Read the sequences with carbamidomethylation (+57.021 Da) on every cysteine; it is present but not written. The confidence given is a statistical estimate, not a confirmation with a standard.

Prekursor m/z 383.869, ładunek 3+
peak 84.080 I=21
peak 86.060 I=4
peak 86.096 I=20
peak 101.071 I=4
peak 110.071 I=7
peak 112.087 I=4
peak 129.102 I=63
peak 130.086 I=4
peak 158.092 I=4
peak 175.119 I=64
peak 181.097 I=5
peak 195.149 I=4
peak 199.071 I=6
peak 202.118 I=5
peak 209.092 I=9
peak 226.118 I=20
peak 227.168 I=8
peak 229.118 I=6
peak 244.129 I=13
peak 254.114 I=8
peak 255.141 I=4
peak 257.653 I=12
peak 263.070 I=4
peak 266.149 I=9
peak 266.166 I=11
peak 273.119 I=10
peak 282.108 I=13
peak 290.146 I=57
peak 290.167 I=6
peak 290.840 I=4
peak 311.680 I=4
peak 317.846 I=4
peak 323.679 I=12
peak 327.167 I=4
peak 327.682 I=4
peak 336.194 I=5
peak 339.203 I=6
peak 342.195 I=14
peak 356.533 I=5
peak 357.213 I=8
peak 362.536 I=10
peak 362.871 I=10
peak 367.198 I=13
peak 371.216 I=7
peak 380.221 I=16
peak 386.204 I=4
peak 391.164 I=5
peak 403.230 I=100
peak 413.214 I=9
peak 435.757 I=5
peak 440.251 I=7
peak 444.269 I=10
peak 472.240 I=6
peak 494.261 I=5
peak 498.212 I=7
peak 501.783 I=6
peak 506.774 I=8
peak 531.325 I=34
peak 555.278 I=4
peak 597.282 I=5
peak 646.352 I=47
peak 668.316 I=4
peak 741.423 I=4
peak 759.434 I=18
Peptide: M(ox)DKIDKLDR - very high
Modified residues: oxidation on M1 | Monoisotopic mass: 1148.5860 Da | Explained intensity: 68% | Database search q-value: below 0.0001 | Measured neutral mass: 1148.585 Da | Order not fixed by the main ion series: none
Peaks accounted for: y3 at 403.230 | y1 at 175.119 | y2 at 290.146 | y5 at 646.352 | y4 at 531.325 | immonium K-17 at 84.080 | immonium L/I at 86.096 | y6 at 759.434 | y6(2+) at 380.221 | int DK at 244.129 | y5(2+) at 323.679 | y4-17(2+) at 257.653 | y4(2+) at 266.166 | precursor-64(3+)+i at 362.871 | y2-17 at 273.119 | precursor-64(3+) at 362.536 | y7(2+) at 444.269 | int DKI at 357.213 | b4-64 at 440.251 | y6-18(2+) at 371.216 | y8(2+) at 501.783 | b2-64 at 199.071 | int DKID at 472.240 | int ID at 229.118 | y3(2+) at 202.118 | b3 at 391.164 | y7-17(2+) at 435.757 | b2 at 263.070 | b3-64 at 327.167 | b5-64 at 555.278 | y3-17 at 386.204 | y1-17 at 158.092 | immonium R-17 at 112.087 | y6-18 at 741.423

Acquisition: Sampled organism(s): Prevotella intermedia ATCC 25611 = DSM 20706. Sample details: strain: ATCC 25611. The peptides come from proteins digested with trypsin. Data were collected on Orbitrap Fusion Lumos.